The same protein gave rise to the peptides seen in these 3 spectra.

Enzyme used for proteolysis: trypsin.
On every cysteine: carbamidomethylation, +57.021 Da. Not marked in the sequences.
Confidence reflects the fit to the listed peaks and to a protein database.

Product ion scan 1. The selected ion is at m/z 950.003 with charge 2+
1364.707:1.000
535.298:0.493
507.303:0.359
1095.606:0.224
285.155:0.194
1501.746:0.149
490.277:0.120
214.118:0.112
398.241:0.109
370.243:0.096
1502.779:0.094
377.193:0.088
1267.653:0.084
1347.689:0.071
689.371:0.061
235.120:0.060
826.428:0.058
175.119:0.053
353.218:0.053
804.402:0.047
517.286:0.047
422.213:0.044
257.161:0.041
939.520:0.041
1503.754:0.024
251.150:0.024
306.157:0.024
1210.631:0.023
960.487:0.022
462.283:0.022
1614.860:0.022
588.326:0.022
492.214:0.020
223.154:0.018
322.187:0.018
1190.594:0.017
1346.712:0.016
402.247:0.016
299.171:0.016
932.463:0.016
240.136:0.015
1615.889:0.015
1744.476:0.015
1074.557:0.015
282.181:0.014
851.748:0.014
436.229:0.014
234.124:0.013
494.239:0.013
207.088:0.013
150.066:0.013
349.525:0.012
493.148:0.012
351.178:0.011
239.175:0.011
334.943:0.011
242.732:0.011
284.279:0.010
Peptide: GGVALHPGDGVIHTWLNR
ID confidence: 99%
What each peak is:
1364.707:1.000 [y(12)]
535.298:0.493 [b(6)]
507.303:0.359 [a(6)]
1095.606:0.224 [y(9)]
285.155:0.194 [b(4)]
1501.746:0.149 [y(13)]
490.277:0.120 [unknown]
214.118:0.112 [b(3)]
398.241:0.109 [b(5)]
370.243:0.096 [a(5)]
1502.779:0.094 [unknown]
377.193:0.088 [unknown]
1267.653:0.084 [y(11)]
1347.689:0.071 [y(12)-NH3]
689.371:0.061 [b(8)]
235.120:0.060 [internal HP]
826.428:0.058 [y(6)]
175.119:0.053 [y(1)]
353.218:0.053 [unknown]
804.402:0.047 [b(9)]
517.286:0.047 [b(6)-H2O]
422.213:0.044 [b(10)-H2O++]
257.161:0.041 [a(4)]
939.520:0.041 [y(7)]
1503.754:0.024 [unknown]
251.150:0.024 [internal LH]
306.157:0.024 [unknown]
1210.631:0.023 [b(13)]
960.487:0.022 [b(11)]
462.283:0.022 [unknown]
1614.860:0.022 [y(14)]
588.326:0.022 [y(4)]
492.214:0.020 [unknown]
223.154:0.018 [internal LH-CO]
322.187:0.018 [internal ALH]
1190.594:0.017 [unknown]
1346.712:0.016 [y(12)-H2O]
402.247:0.016 [y(3)]
299.171:0.016 [unknown]
932.463:0.016 [unknown]
240.136:0.015 [unknown]
1615.889:0.015 [unknown]
1744.476:0.015 [unknown]
1074.557:0.015 [unknown]
282.181:0.014 [unknown]
851.748:0.014 [unknown]
436.229:0.014 [unknown]
234.124:0.013 [unknown]
494.239:0.013 [unknown]
207.088:0.013 [unknown]
150.066:0.013 [unknown]
349.525:0.012 [unknown]
493.148:0.012 [unknown]
351.178:0.011 [unknown]
239.175:0.011 [unknown]
334.943:0.011 [unknown]
242.732:0.011 [unknown]
284.279:0.010 [unknown]

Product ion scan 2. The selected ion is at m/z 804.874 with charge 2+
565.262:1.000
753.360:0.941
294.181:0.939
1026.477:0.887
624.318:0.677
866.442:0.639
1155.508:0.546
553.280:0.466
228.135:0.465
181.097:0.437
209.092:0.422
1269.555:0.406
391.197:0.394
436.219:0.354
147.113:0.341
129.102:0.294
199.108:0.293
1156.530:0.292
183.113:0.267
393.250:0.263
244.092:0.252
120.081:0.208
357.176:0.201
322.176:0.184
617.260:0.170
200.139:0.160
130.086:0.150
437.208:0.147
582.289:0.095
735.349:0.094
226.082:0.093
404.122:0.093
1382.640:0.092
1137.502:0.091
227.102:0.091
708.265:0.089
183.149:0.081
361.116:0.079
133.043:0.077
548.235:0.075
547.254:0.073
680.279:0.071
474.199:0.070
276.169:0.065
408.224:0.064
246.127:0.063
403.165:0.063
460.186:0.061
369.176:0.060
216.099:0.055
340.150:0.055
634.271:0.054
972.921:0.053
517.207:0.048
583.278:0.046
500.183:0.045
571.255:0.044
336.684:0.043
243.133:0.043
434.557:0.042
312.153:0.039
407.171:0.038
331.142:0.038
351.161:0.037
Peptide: EPLNECIEACVFK
ID confidence: 99%
What each peak is:
565.262:1.000 [b(5)-H2O]
753.360:0.941 [y(6)]
294.181:0.939 [y(2)]
1026.477:0.887 [y(8)]
624.318:0.677 [y(5)]
866.442:0.639 [y(7)]
1155.508:0.546 [y(9)]
553.280:0.466 [y(4)]
228.135:0.465 [internal LN]
181.097:0.437 [unknown]
209.092:0.422 [b(2)-H2O]
1269.555:0.406 [y(10)]
391.197:0.394 [unknown]
436.219:0.354 [b(4)-H2O]
147.113:0.341 [y(1)]
129.102:0.294 [y(1)-H2O]
199.108:0.293 [a(2)]
1156.530:0.292 [unknown]
183.113:0.267 [unknown]
393.250:0.263 [y(3)]
244.092:0.252 [internal NE]
120.081:0.208 [immonium F]
357.176:0.201 [internal LNE]
322.176:0.184 [b(3)-H2O]
617.260:0.170 [unknown]
200.139:0.160 [internal LN-CO]
130.086:0.150 [y(1)-NH3]
437.208:0.147 [unknown]
582.289:0.095 [unknown]
735.349:0.094 [y(6)-H2O]
226.082:0.093 [internal NE-H2O]
404.122:0.093 [internal NEC]
1382.640:0.092 [y(11)]
1137.502:0.091 [y(9)-H2O]
227.102:0.091 [b(2)]
708.265:0.089 [unknown]
183.149:0.081 [unknown]
361.116:0.079 [internal EAC]
133.043:0.077 [immonium C(cam)]
548.235:0.075 [unknown]
547.254:0.073 [unknown]
680.279:0.071 [unknown]
474.199:0.070 [internal CIEA]
276.169:0.065 [y(2)-H2O]
408.224:0.064 [unknown]
246.127:0.063 [unknown]
403.165:0.063 [internal ECI]
460.186:0.061 [internal EACV]
369.176:0.060 [unknown]
216.099:0.055 [internal NE-CO]
340.150:0.055 [unknown]
634.271:0.054 [unknown]
972.921:0.053 [unknown]
517.207:0.048 [internal LNEC]
583.278:0.046 [unknown]
500.183:0.045 [unknown]
571.255:0.044 [unknown]
336.684:0.043 [unknown]
243.133:0.043 [internal IE]
434.557:0.042 [unknown]
312.153:0.039 [unknown]
407.171:0.038 [unknown]
331.142:0.038 [internal ACV]
351.161:0.037 [unknown]

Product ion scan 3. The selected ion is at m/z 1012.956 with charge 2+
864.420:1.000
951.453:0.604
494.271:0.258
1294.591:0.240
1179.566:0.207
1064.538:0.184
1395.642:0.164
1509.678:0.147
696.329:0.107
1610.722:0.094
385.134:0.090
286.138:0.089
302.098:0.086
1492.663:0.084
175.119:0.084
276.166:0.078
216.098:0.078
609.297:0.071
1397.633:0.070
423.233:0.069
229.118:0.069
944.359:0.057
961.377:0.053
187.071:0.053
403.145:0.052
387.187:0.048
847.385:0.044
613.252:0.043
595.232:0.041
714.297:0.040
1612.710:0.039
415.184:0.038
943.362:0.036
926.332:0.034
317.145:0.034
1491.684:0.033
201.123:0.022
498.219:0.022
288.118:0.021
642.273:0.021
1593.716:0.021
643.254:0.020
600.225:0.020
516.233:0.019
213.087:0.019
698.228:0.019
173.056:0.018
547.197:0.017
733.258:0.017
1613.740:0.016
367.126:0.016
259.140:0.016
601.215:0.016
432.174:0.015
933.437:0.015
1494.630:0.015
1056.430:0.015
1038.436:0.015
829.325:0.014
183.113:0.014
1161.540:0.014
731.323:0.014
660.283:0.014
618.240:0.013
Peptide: IDGETNTDDLSPASDAFTR
ID confidence: 99%
What each peak is:
864.420:1.000 [y(8)]
951.453:0.604 [y(9)]
494.271:0.258 [y(4)]
1294.591:0.240 [y(12)]
1179.566:0.207 [y(11)]
1064.538:0.184 [y(10)]
1395.642:0.164 [y(13)]
1509.678:0.147 [y(14)]
696.329:0.107 [y(6)]
1610.722:0.094 [y(15)]
385.134:0.090 [unknown]
286.138:0.089 [b(3)]
302.098:0.086 [internal DGE]
1492.663:0.084 [y(14)-NH3]
175.119:0.084 [y(1)]
276.166:0.078 [y(2)]
216.098:0.078 [internal TN]
609.297:0.071 [y(5)]
1397.633:0.070 [unknown]
423.233:0.069 [y(3)]
229.118:0.069 [b(2)]
944.359:0.057 [b(9)-NH3]
961.377:0.053 [b(9)]
187.071:0.053 [internal GE]
403.145:0.052 [internal DGET]
387.187:0.048 [a(4)]
847.385:0.044 [y(8)-NH3]
613.252:0.043 [b(6)-NH3]
595.232:0.041 [unknown]
714.297:0.040 [b(7)-NH3]
1612.710:0.039 [unknown]
415.184:0.038 [b(4)]
943.362:0.036 [b(9)-H2O]
926.332:0.034 [unknown]
317.145:0.034 [internal TNT]
1491.684:0.033 [y(14)-H2O]
201.123:0.022 [a(2)]
498.219:0.022 [b(5)-H2O]
288.118:0.021 [internal GET]
642.273:0.021 [unknown]
1593.716:0.021 [y(15)-NH3]
643.254:0.020 [unknown]
600.225:0.020 [unknown]
516.233:0.019 [b(5)]
213.087:0.019 [unknown]
698.228:0.019 [unknown]
173.056:0.018 [internal DG]
547.197:0.017 [unknown]
733.258:0.017 [unknown]
1613.740:0.016 [unknown]
367.126:0.016 [unknown]
259.140:0.016 [y(2)-NH3]
601.215:0.016 [unknown]
432.174:0.015 [internal TNTD]
933.437:0.015 [y(9)-H2O]
1494.630:0.015 [unknown]
1056.430:0.015 [unknown]
1038.436:0.015 [unknown]
829.325:0.014 [b(8)-NH3]
183.113:0.014 [unknown]
1161.540:0.014 [y(11)-H2O]
731.323:0.014 [b(7)]
660.283:0.014 [unknown]
618.240:0.013 [unknown]

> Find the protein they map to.
Aconitate hydratase B (acnB, P56418, Helicobacter pylori).

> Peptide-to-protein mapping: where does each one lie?
EPLNECIEACVFK (163-175), IDGETNTDDLSPASDAFTR (176-194), GGVALHPGDGVIHTWLNR (459-476).

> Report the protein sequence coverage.
Of the 852 residues in the protein, the peptides cover 50, or 6%.